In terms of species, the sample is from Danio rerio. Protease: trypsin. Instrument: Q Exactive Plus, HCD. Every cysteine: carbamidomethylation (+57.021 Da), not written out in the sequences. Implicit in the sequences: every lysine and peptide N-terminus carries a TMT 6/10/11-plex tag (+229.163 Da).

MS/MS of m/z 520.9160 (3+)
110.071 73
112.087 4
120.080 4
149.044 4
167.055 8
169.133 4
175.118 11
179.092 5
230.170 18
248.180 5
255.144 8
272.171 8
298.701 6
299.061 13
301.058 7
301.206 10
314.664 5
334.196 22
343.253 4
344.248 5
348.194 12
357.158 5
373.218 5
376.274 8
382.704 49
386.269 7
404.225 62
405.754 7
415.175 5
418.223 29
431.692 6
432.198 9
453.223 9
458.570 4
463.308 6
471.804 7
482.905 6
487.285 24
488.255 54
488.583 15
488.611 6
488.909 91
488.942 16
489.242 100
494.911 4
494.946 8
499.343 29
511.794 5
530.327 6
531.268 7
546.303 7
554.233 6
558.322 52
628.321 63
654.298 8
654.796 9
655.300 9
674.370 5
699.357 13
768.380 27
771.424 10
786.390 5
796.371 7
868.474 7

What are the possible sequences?
AWAHS(ph)APVCPR
Match probability: 99%

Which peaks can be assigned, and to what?
110.071 = immonium H | 628.321 = y5 | 488.255 = precursor-H3PO4^3 | 558.322 = b3 | 382.704 = b5-H3PO4^2 | 418.223 = b6-H3PO4^2 | 768.380 = y7-H3PO4 | 487.285 = b2 | 230.170 = whole tag | 699.357 = y6 | 348.194 = b4^2 | 175.118 = y1 | 301.206 = b1 | 432.198 = y3 | 453.223 = y8-H3PO4^2 | 255.144 = y2-NH3 | 272.171 = y2 | 531.268 = y4 | 431.692 = b5^2 | 530.327 = a3 | 415.175 = y3-NH3 | 357.158 = int(PVC) | 314.664 = y5^2 | 112.087 = immonium R-NH3

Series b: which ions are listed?
b1, b2, b3, b4 and b5.

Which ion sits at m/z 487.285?
m/z 487.285 is assigned as b2, that is, the first 2 residues (AW), charge 1+.

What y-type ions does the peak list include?
y1, y2, y3, y4, y5 and y6.